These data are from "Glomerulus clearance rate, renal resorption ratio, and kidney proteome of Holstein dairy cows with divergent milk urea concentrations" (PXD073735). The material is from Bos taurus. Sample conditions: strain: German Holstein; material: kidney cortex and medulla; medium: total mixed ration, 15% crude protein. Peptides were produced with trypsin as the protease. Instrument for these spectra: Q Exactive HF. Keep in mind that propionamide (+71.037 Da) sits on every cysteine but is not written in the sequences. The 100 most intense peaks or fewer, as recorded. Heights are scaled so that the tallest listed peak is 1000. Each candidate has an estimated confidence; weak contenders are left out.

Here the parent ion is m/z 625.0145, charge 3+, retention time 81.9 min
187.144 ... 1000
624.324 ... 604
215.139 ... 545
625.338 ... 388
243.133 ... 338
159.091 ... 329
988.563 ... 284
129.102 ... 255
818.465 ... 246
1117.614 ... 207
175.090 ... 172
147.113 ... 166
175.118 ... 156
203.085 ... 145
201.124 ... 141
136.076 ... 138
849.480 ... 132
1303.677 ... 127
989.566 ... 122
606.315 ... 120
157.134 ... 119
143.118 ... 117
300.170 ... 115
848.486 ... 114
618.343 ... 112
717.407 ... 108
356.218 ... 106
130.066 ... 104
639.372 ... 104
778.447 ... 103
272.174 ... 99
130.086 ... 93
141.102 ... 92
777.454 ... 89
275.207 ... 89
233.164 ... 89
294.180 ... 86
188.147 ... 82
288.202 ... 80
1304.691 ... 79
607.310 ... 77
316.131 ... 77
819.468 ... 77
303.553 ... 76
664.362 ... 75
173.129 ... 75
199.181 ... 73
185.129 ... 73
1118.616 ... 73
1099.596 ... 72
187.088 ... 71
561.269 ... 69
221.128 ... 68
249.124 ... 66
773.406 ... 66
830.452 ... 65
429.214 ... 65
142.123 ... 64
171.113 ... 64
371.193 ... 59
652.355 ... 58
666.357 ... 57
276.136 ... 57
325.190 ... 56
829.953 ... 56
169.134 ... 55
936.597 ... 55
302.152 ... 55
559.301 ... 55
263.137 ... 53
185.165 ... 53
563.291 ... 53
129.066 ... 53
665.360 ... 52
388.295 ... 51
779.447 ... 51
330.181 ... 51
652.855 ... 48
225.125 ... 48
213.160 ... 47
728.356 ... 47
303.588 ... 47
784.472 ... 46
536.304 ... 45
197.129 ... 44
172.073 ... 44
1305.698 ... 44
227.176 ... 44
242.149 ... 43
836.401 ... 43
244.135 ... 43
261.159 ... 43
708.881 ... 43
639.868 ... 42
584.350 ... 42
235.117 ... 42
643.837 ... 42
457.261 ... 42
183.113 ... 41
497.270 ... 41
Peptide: TLIELWEGLTVDDIKK, 0.99
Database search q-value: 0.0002
Taxon: Bos taurus
Neutral mass: 1872.022 Da
Matched peaks: y1-H2O = 129.102; y1-NH3 = 130.086; y1 = 147.113; Imm-W = 159.091; a2 = 187.144; a2 13C = 188.147; b2-H2O = 197.129; b2 = 215.139; y2 = 275.207; int. LIE = 356.218; y3 = 388.295; int. ELW = 429.214; b4 = 457.261; y10++ = 559.301; y5 = 618.343; y11-NH3++ = 643.837; y11++ = 652.355; y11++ 13C = 652.855; y12++ = 708.881; y6 = 717.407; y13++ = 773.406; y7 = 818.465; y7 13C = 819.468; y14++ = 829.953; y14++ 13C = 830.452; y9 = 988.563; y9 13C = 989.566; y10-H2O = 1099.596; y10 = 1117.614; y10 13C = 1118.616; y11 = 1303.677; y11 13C = 1304.691; y11 13C2 = 1305.698